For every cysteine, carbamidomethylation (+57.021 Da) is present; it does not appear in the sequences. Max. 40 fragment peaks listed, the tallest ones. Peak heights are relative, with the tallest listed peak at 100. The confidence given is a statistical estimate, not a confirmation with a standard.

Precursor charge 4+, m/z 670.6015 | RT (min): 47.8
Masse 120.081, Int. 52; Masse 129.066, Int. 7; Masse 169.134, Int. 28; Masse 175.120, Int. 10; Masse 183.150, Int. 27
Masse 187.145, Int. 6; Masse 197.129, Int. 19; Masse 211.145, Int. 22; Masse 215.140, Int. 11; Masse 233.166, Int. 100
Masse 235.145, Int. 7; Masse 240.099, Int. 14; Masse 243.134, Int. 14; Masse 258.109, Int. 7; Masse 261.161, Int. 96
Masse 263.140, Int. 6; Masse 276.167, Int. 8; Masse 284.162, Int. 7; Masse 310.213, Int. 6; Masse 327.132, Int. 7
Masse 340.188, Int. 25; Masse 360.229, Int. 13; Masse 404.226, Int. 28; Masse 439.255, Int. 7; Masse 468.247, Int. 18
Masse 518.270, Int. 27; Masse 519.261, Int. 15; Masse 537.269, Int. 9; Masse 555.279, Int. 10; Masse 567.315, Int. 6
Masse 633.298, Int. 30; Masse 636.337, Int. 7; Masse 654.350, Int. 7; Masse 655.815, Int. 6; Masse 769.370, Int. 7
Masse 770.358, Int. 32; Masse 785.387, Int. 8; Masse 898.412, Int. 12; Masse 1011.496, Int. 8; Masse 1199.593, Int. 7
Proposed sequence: FLVPLEQSPVLEQSTLQHN[Deamidated]NQTR
Match probability: 0.75
Not ruled out: FLVPLEQSPVLEQSTLQHNN[Deamidated]QTR - 0.25
Too few site-determining ions to place the modification firmly.
Organism: Homo sapiens
Observed mass: 2678.377 Da
Assigned peaks under the best match: y1 = 175.120, y2 = 276.167, y3 = 404.226, y4 = 518.270, y5 = 633.298, y6 = 770.358, y7 = 898.412, y8 = 1011.496, y13²⁺ = 785.387, b2 = 261.161, b3 = 360.229, y11-NH3²⁺ = 655.815, a2 = 233.166, int(VP-CO) = 169.134, int(PL-CO) = 183.150, int(TL-CO) = 187.145, int(VP) = 197.129, int(PL) = 211.145, int(TL) = 215.140, int(EQ-H2O) = 240.099, int(LE) = 243.134, int(EQ) = 258.109, int(SPV) = 284.162, int(LVP) = 310.213, int(PLE) = 340.188, int(VPLE) = 439.255, int(PLEQ) = 468.247, int(PLEQS) = 555.279, int(PVLEQ) = 567.315, int(PVLEQS) = 654.350, immonium F = 120.081

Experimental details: Derived from Homo sapiens. The proteins underwent trypsin digestion. Fragmentation method: HCD.